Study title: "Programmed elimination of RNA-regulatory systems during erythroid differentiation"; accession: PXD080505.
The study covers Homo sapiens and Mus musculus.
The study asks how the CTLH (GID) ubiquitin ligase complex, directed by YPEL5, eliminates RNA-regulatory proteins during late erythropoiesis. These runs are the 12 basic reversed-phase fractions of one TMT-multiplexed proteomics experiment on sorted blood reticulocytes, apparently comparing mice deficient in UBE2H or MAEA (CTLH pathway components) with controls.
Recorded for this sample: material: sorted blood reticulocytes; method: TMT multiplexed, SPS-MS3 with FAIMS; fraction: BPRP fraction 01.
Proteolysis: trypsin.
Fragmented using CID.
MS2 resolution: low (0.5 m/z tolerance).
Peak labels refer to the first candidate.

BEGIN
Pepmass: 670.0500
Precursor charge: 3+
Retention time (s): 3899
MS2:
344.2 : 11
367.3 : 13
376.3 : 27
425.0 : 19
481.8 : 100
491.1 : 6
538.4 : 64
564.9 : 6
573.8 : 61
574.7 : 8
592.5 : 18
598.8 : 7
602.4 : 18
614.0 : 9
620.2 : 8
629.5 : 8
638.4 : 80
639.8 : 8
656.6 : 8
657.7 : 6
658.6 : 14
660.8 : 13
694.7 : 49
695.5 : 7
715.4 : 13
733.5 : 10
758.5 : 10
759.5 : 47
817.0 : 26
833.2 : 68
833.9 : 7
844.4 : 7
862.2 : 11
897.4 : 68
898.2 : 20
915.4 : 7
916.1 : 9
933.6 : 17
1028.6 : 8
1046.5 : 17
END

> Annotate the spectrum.
| m/z | ion |
|---|---|
| 481.8 | y4^2+ |
| 638.4 | y7^2+ or b11^2+ |
| 897.4 | y11^2+ |
| 833.2 | y10^2+ |
| 538.4 | y5^2+ |
| 573.8 | y6^2+ |
| 694.7 | y8^2+ |
| 759.5 | y9^2+ |
| 376.3 | y1 |
| 817.0 | b12^2+ |
| 425.0 | y3^2+ |
| 602.4 | b5-18 |
| 1046.5 | b9 |
| 933.6 | b8 |
| 367.3 | b6^2+ or y2^2+ |
| 715.4 | b6-18 or y2-18 |
| 862.2 | b7 |
| 344.2 | b3 |
| 733.5 | y2 |
| 620.2 | b5 |
| 844.4 | b7-18 |
| 915.4 | b8-18 |
| 598.8 | y11^3+ |
| 491.1 | b4 |
| 564.9 | y6-18^2+ |

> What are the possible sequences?
1) TLEFELEALNDK[+229.1629]K[+229.1629]: almost certain